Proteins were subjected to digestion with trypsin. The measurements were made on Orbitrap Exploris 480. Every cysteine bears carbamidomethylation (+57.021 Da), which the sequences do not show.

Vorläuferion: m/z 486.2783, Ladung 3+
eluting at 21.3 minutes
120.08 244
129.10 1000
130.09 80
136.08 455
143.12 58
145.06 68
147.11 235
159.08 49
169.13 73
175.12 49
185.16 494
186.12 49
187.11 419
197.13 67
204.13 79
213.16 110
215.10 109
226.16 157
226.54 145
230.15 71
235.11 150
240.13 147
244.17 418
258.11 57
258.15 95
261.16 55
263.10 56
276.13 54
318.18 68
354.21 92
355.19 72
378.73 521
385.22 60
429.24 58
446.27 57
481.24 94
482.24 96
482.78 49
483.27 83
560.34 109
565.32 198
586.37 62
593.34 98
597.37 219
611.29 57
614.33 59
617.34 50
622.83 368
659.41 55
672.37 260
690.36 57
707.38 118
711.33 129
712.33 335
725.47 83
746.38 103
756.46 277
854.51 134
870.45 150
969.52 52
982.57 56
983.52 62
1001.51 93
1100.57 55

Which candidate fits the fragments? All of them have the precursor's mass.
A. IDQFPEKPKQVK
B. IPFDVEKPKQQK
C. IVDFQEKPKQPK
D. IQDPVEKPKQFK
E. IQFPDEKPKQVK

It is C, IVDFQEKPKQPK.

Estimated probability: 99%
Ions assigned: y1-18 129.10; a2 185.16; y2 244.17; y10^2 622.83; y11^2 672.37; immonium F 120.08; y1 147.11; y5 597.37; y9^2 565.32; y2-18 226.16; y7 854.51; b2 213.16; y3-18 354.21; y6 725.47; y8-17^2 483.27; y1-17 130.09; y8 982.57; y8-18^2 482.78
Probable co-eluting peptide: SGITEYGNK/2 at m/z 484.74, with b2 145.06; b3 258.15; y2 261.16; y3 318.18; y4 481.24; y6 711.33